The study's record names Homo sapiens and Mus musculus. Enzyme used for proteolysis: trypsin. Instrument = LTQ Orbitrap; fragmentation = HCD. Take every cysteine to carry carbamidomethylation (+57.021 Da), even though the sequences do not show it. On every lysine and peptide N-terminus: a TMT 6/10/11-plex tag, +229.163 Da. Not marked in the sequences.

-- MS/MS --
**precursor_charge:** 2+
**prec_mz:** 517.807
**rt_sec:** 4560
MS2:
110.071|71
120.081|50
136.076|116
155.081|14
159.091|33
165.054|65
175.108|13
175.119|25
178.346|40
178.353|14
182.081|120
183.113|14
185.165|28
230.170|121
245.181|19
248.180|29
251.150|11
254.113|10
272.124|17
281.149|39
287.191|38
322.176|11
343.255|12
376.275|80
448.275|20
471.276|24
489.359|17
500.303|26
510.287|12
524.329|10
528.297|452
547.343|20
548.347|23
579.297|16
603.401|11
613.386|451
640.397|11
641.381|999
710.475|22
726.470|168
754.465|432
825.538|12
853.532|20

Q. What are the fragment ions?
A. 182.081 is y1, 281.149 is y2, 287.191 is b1, 471.276 is b3, 528.297 is b4, 641.381 is b5, 754.465 is b6, 853.532 is b7, 510.287 is b4-18, 500.303 is a4, 613.386 is a5, 726.470 is a6, 825.538 is a7, 136.076 is immonium Y, 230.170 is intact tag

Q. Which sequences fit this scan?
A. GPSGLLVY, high, 99%

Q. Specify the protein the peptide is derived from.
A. NADH-cytochrome b5 reductase 3 (CYB5R3, P00387, Homo sapiens), residues 144 to 151.

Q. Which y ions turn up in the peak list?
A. y1 and y2.

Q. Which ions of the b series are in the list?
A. b1, b3, b4, b5, b6 and b7.